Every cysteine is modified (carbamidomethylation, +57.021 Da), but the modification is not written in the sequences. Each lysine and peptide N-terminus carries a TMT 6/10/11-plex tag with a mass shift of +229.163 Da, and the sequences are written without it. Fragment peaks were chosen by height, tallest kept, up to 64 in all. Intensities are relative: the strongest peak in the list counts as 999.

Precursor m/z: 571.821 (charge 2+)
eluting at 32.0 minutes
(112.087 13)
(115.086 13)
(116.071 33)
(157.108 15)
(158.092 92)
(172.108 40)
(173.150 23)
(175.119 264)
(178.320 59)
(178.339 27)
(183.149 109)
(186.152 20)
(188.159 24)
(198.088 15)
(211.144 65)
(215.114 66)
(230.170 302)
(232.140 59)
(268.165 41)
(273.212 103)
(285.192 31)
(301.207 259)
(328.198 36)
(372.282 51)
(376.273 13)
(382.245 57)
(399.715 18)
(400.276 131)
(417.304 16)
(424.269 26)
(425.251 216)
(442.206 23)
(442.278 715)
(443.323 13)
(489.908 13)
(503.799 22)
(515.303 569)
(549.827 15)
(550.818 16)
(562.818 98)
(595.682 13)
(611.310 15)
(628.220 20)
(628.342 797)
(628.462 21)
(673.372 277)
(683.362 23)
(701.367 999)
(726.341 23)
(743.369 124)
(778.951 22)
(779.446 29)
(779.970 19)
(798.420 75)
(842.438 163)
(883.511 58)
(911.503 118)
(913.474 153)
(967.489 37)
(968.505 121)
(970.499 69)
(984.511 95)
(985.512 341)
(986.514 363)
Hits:
1) AVDGEPLGR (confidence 0.99)
Elemental formula: C46[13C]4H84N13[15N]O16; Explained intensity: 77%; Bonds covered: 7 of 8; Taxon: Homo sapiens; Cleavage: one end was not made by the enzyme
What each peak is:
- 701.367: b5
- 628.342: y6
- 442.278: y4
- 515.303: b3
- 230.170: intact tag
- 673.372: a5
- 175.119: y1
- 301.207: b1
- 425.251: y4-NH3
- 842.438: y8
- 400.276: b2
- 743.369: y7
- 911.503: b7
- 183.149: internal-PL-CO
- 273.212: a1
- 562.818: p-H2O++
- 158.092: y1-NH3
- 798.420: b6
- 215.114: y2-NH3
- 211.144: internal-PL
- 232.140: y2
- 883.511: a7
- 372.282: a2
- 268.165: internal-PLG
- 328.198: y3-NH3
- 424.269: y4-H2O
- 683.362: b5-H2O
- 726.341: y7-NH3
- 611.310: y6-NH3
- 157.108: y1-H2O
- 112.087: immonium R-NH3

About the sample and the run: Organism: Homo sapiens. The sample: material: cultured cells. The enzyme used for digestion was trypsin. Fragmentation was carried out by HCD, with Orbitrap Fusion Lumos as the instrument.